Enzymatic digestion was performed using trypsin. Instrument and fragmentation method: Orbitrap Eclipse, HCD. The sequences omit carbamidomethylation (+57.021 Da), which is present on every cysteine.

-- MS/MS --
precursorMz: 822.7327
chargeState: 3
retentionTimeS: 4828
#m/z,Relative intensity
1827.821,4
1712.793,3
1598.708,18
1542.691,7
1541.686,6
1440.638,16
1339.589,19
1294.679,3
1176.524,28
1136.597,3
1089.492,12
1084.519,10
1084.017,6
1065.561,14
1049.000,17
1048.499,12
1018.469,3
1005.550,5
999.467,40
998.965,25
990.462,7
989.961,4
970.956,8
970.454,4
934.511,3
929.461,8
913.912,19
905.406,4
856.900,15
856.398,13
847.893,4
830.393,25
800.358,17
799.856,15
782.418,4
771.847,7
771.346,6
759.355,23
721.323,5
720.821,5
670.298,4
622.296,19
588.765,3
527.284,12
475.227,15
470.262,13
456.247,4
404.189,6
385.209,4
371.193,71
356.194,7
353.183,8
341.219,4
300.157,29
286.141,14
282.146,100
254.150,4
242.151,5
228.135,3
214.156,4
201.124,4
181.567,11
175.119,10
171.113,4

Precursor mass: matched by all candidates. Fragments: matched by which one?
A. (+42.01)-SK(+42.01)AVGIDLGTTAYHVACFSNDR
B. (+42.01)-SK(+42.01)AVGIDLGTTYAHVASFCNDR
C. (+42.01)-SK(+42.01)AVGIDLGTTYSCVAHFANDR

Candidate C, (+42.01)-SK(+42.01)AVGIDLGTTYSCVAHFANDR. b and y ions matched: 20 for A, 22 for B and 28 for C.

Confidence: very strong
Fragment annotation:
ion	m/z
int. AV	171.113
y1	175.119
int. K(+42.01)A-CO	214.156
int. AVG	228.135
int. K(+42.01)A	242.151
b2-H2O	282.146
int. GID	286.141
b2	300.157
int. K(+42.01)AV	341.219
b3-H2O	353.183
b3	371.193
int. VGID	385.209
y3	404.189
b4	470.262
y4	475.227
b5	527.284
y10²⁺	588.765
y5	622.296
y11²⁺	670.298
y12²⁺	720.821
y12²⁺+i	721.323
y6	759.355
y13²⁺	771.346
y13²⁺+i	771.847
y14²⁺	799.856
y14²⁺+i	800.358
y7	830.393
y15-NH3²⁺	847.893
y15²⁺	856.398
y15²⁺+i	856.900
y16-NH3²⁺	905.406
y16²⁺	913.912
y8	929.461
y17²⁺	970.454
y17²⁺+i	970.956
y18-H2O²⁺	989.961
y18-H2O²⁺+i	990.462
y18²⁺	998.965
y18²⁺+i	999.467
y19²⁺	1048.499
y19²⁺+i	1049.000
y20²⁺	1084.017
y20²⁺+i	1084.519
y9	1089.492
y10	1176.524
y11	1339.589
y12	1440.638
y13	1541.686
y13+i	1542.691
y14	1598.708